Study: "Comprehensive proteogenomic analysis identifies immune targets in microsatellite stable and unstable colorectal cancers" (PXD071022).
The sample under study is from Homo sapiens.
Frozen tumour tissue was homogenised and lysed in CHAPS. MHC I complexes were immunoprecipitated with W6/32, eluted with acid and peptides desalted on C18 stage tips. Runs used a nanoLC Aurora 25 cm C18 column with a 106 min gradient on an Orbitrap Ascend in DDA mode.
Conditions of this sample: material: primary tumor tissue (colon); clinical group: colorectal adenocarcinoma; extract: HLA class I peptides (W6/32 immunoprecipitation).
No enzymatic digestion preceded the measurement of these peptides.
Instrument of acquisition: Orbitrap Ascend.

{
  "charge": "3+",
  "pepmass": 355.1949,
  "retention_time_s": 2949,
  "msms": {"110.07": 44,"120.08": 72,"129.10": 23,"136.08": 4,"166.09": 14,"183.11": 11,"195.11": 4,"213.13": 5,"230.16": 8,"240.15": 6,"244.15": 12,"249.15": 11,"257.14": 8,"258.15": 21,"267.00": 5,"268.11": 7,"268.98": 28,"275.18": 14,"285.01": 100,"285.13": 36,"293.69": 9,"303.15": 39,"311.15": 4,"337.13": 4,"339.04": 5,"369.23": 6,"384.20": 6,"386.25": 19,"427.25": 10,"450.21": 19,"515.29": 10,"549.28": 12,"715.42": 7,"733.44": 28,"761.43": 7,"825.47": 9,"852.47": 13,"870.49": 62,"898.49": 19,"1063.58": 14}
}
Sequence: RTKEVFHF
Assignment confidence: confident
Could also be: nothing close
Calculated monoisotopic mass: 1062.5611 Da | Explained intensity: 62% | Cleavages seen: 6 of 7 | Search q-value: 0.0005 | Protein: E3 ubiquitin-protein transferase MAEA (MAEA, Q7L5Y9) | Location: 380-387 | Neutral mass: 1062.563 Da | Order taken from the database: R1-T2
Labelled peaks:
immonium H: 110.07
immonium F: 120.08
y1: 166.09
a2: 230.16
b2-H2O: 240.15
b4-H2O++: 249.15
b2: 258.15
y2-H2O: 285.13
y2: 303.15
b3-NH3: 369.23
internal-VFH: 384.20
b3: 386.25
y3: 450.21
b4: 515.29
y4: 549.28
a6: 733.44
b6: 761.43
a7: 870.49
b7: 898.49
parent: 1063.58